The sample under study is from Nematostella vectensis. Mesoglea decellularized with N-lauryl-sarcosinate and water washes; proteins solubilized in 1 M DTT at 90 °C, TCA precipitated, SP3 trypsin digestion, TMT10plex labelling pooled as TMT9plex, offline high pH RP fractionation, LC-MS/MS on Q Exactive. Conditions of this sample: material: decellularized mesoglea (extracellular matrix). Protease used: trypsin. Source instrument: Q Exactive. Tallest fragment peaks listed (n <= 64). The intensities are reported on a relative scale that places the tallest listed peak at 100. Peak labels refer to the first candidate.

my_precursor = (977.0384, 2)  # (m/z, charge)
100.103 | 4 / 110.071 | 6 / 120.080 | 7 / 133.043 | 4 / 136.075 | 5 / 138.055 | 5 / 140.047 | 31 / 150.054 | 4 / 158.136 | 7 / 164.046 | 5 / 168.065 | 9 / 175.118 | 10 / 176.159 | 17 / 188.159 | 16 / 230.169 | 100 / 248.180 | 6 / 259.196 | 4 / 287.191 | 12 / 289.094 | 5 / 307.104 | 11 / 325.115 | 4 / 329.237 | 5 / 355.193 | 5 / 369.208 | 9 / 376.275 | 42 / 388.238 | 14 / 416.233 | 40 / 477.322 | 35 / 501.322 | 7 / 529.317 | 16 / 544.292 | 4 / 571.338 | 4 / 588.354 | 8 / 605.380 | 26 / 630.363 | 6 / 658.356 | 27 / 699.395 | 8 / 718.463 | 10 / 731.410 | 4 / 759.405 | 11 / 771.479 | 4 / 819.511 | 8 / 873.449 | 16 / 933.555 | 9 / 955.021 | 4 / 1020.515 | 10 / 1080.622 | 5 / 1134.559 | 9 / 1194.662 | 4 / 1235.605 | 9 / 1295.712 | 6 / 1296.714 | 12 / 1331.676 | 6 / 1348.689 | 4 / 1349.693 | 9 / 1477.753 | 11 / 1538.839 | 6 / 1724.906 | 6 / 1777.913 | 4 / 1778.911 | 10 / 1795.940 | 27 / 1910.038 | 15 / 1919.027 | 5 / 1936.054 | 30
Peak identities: 376.28 y1 +K[+229.1629] | 477.32 y2 +T | 605.38 y3 +Q | 718.46 y4 +L | 819.51 y5 +T | 933.56 y6 +N | 1080.62 y7 +F | 1194.66 y8 +N | 1295.71 y9 +T | 287.19 b1 +[+229.1629]-G | 416.23 b2 +Q[+0.9840] | 529.32 b3 +L | 658.36 b4 +E | 759.41 b5 +T | 873.45 b6 +N | 1020.52 b7 +F | 1134.56 b8 +N | 1235.61 b9 +T | 1348.69 b10 +L | 588.35 y3-NH3 | 259.20 a1 | 388.24 a2 | 501.32 a3 | 630.36 a4 | 731.41 a5 | 120.08 imm F | 230.17 intact tag
Candidates:
1) [+229.1629]-GQ[+0.9840]LETNFNTLQTK[+229.1629] (prob. 99%)
Modified residues: a TMT 6/10/11-plex tag on the N-terminus, deamidation on Q2 and a TMT 6/10/11-plex tag on K13; Monoisotopic mass: 1952.0621 Da; Share of listed intensity explained: 57%; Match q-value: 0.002; Measured neutral mass: 1952.062 Da